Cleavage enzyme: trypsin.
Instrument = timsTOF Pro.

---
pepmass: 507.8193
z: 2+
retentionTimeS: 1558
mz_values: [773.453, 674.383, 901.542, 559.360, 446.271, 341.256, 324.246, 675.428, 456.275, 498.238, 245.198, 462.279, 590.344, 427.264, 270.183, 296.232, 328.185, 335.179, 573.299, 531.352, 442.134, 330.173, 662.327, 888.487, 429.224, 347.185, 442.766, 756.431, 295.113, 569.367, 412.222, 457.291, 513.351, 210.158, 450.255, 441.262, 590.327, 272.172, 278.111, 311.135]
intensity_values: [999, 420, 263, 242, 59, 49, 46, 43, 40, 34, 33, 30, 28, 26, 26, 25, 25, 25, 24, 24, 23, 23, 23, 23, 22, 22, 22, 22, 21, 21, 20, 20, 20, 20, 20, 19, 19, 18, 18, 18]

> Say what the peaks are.
  446.271 y(4)
  559.360 y(5) +I
  674.383 y(6) +D
  773.453 y(7) +V
  901.542 y(8) +K
  341.256 b(3) +LKV
  456.275 b(4) +D
  569.367 b(5) +I
  330.173 y(3)-17
  756.431 y(7)-17
  442.766 y(8)-17^2
  328.185 internal-VDI

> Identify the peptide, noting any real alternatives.
LKVDIVTAR
Confidence in the match: 0.99
Close rivals: none

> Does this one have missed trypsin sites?
Uncut after K2; total 1.

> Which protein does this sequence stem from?
Ribosomal RNA small subunit methyltransferase G (rsmG, B8GW32), residues 140 to 148.

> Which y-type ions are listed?
y4, y5, y6, y7 and y8.